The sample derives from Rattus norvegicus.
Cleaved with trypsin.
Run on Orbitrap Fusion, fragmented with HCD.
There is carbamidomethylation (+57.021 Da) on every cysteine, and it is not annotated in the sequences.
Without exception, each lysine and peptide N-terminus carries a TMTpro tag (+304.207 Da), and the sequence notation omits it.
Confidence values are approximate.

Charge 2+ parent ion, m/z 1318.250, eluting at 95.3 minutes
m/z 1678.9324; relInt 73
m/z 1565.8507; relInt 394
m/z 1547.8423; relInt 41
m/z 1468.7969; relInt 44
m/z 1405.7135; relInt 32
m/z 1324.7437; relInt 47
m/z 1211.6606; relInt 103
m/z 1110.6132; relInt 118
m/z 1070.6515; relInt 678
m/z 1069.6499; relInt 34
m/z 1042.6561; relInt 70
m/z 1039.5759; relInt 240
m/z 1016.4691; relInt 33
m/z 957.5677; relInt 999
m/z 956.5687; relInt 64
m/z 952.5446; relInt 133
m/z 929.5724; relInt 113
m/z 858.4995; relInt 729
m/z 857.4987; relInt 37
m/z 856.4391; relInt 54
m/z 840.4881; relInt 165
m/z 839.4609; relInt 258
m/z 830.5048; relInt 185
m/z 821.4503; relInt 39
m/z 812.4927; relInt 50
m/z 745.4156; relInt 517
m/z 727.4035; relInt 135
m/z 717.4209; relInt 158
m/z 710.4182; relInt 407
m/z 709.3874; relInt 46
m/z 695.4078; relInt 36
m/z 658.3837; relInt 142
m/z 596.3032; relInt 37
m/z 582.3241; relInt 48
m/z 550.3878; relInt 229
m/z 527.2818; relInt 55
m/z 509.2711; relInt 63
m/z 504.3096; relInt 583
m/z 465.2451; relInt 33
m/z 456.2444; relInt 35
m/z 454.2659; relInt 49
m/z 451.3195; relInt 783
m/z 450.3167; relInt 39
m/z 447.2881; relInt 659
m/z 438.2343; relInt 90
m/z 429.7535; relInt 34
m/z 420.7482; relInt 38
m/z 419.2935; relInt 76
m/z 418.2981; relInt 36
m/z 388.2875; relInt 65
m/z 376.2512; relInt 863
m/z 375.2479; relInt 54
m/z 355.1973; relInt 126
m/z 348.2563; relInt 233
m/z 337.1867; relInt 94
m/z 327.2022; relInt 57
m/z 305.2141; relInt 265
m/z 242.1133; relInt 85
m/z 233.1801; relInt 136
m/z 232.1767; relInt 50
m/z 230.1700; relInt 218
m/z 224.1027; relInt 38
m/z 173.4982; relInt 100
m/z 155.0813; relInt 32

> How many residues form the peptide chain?
21 residues in total.

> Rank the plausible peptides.
AAGPGSLVLPGSLTASLECVK (99%)

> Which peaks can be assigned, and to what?
y1 = 451.3195, y2 = 550.3878, y3 = 710.4182, y4 = 839.4609, y5 = 952.5446, y6 = 1039.5759, y7 = 1110.6132, y8 = 1211.6606, y9 = 1324.7437, y11 = 1468.7969, y12 = 1565.8507, y13 = 1678.9324, b1 = 376.2512, b2 = 447.2881, b3 = 504.3096, b5 = 658.3837, b6 = 745.4156, b7 = 858.4995, b8 = 957.5677, b9 = 1070.6515, y4-H2O = 821.4503, y12-H2O = 1547.8423, b6-H2O = 727.4035, b7-H2O = 840.4881, a1 = 348.2563, a2 = 419.2935, a6 = 717.4209, a7 = 830.5048, a8 = 929.5724, a9 = 1042.6561, int GP = 155.0813, int PGS-H2O = 224.1027, int PGS = 242.1133, int PGSL = 355.1973, int PGSLV = 454.2659, int PGSLT = 456.2444, int PGSLTA = 527.2818, cleaved tag = 305.2141